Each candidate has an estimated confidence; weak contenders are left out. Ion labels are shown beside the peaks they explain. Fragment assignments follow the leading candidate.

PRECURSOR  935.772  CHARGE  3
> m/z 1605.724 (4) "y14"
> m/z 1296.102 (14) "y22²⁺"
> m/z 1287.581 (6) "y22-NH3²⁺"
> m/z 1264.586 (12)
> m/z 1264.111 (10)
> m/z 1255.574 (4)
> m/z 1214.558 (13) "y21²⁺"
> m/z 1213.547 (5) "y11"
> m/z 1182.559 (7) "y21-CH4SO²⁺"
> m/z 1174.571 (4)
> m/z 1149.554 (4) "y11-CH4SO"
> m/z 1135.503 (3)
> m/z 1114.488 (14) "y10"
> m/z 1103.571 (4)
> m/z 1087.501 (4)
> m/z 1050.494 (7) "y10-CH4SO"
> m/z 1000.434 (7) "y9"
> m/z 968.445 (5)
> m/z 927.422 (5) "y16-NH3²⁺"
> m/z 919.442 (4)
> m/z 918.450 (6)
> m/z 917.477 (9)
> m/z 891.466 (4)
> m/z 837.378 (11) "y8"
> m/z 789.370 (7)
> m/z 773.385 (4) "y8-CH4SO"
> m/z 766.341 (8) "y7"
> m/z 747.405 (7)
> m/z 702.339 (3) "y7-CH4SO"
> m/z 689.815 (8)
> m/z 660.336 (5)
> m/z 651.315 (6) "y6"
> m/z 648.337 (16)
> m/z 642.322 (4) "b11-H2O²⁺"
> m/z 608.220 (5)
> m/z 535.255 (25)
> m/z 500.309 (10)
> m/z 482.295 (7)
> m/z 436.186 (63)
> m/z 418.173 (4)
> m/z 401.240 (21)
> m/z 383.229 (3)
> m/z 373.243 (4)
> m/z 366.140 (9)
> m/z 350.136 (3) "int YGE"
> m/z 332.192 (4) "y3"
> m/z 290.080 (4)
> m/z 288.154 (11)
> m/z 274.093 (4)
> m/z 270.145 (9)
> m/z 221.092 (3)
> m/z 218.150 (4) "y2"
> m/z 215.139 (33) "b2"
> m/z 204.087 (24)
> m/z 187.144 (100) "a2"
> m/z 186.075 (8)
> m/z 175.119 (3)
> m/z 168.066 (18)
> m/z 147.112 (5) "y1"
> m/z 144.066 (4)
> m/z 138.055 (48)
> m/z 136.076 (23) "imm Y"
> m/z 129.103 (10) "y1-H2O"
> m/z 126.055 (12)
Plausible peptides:
  TIYGEEEIKHTYQVNYADM[Oxidation]TANAK, 0.99
Chemical formula: C122H185N31O43S; Theoretical neutral mass: 2804.2963 Da; Matched intensity: 43%; Bonds covered: 12 of 23; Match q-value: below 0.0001; Source protein: Vitellogenin domain-containing protein (apobb.1, A0A8C4GX89); Protein positions: 1723-1746; Taxon: Dicentrarchus labrax; Residues the ladder does not order: T1-I2, G4-H10, T11-Q13, M19-A21

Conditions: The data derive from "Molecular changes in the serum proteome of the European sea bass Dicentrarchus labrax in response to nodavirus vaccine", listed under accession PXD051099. The sample analysed here came from Dicentrarchus labrax. Proteins were proteolysed with trypsin. Run on Orbitrap Exploris 480.